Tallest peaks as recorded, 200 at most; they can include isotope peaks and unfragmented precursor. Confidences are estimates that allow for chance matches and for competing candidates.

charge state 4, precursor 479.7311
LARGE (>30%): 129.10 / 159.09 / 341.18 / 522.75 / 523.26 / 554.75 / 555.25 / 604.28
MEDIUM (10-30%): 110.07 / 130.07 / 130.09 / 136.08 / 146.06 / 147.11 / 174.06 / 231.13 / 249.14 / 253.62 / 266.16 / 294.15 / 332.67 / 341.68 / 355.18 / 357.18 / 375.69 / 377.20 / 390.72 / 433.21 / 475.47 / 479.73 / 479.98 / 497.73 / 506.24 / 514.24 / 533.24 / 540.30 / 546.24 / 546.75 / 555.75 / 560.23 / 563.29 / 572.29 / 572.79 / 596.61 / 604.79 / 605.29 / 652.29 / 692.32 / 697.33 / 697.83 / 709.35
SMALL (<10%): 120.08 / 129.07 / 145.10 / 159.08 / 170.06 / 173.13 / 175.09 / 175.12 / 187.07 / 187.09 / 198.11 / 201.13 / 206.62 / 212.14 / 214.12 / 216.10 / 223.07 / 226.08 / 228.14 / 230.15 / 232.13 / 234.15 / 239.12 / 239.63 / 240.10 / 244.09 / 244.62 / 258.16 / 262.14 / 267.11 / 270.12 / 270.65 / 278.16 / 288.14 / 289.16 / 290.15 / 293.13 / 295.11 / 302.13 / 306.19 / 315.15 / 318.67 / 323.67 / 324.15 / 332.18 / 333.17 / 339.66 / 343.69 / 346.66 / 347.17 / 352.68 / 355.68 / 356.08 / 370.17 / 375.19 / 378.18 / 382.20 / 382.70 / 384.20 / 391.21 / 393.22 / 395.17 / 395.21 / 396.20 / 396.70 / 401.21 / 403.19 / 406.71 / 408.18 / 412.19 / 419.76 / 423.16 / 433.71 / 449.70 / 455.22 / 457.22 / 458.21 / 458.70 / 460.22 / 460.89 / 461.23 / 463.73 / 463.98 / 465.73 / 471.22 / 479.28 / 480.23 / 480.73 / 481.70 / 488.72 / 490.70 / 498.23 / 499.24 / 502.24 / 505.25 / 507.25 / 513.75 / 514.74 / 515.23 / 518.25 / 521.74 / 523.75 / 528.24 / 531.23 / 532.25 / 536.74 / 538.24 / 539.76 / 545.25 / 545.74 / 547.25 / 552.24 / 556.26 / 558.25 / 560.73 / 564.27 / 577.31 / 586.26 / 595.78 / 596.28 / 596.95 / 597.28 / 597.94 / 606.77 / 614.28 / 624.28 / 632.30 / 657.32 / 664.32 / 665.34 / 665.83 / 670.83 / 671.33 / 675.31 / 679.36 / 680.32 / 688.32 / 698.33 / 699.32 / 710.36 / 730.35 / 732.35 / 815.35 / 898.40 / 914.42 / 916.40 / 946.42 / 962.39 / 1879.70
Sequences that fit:
- KHEQWVNEDRHYM[Oxidation]K | 99%
Formula: C83H122N26O25S | Calculated mass: 1914.8795 Da | Mass error: +8.2 ppm | Explained intensity: 58% | Cleavages seen: 12 of 13 | Order taken from the database: R10-H11
Peak annotations:
imm(H): 110.07
y1-H2O+: 129.10
y1-NH3+: 130.09
imm(Y): 136.08
y1+: 147.11
imm(W): 159.09
b3++: 198.11
internal-VN: 214.12
internal-NE-CO: 216.10
internal-NE-H2O: 226.08
y2-CH4SO+: 230.15
internal-HE-CO: 239.12
internal-NE: 244.09
b2-NH3+: 249.14
b4-NH3++: 253.62
b4++: 262.14
b2+: 266.16
internal-HE: 267.11
y2+: 294.15
internal-QW: 315.15
b5-NH3++: 346.66
b5-NH3++ iso1: 347.17
b5++: 355.18
b5++ iso1: 355.68
y8+++: 370.17
y5++: 375.69
b3-H2O+: 377.20
b3-NH3+: 378.18
y3-CH4SO+: 393.22
b3+: 395.21
b6-NH3++: 396.20
y6-CH4SO++: 401.21
y9+++: 403.19
y6++: 433.21
y6++ iso1: 433.71
y3+: 457.22
precursor-CH4SO++++: 463.73
y7-CH4SO++: 465.73
precursor-NH3++++: 475.47
precursor++++: 479.73
precursor++++ iso1: 479.98
y7-H2O++: 488.72
y7++: 497.73
y7++ iso1: 498.23
b4-NH3+: 506.24
y8-CH4SO++: 522.75
y8-CH4SO++ iso1: 523.26
internal-EDRH: 538.24
y8-H2O++: 545.74
y8-NH3++: 546.24
y8++: 554.75
y8++ iso1: 555.25
y8++ iso2: 555.75
y8++ iso3: 556.26
y9-CH4SO++: 572.29
y9-CH4SO++ iso1: 572.79
y9-NH3++: 595.78
y13+++: 596.61
y13+++ iso1: 596.95
y13+++ iso2: 597.28
y9++: 604.28
y9++ iso1: 604.79
y9++ iso2: 605.29
y10-H2O++: 688.32
b5-NH3+: 692.32
y10++: 697.33
y10++ iso1: 697.83
y10++ iso2: 698.33
b5+: 709.35
b11++: 730.35

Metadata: Material from Homo sapiens was analysed. The peptides come from proteins digested with trypsin. For these spectra the fragmentation method was HCD.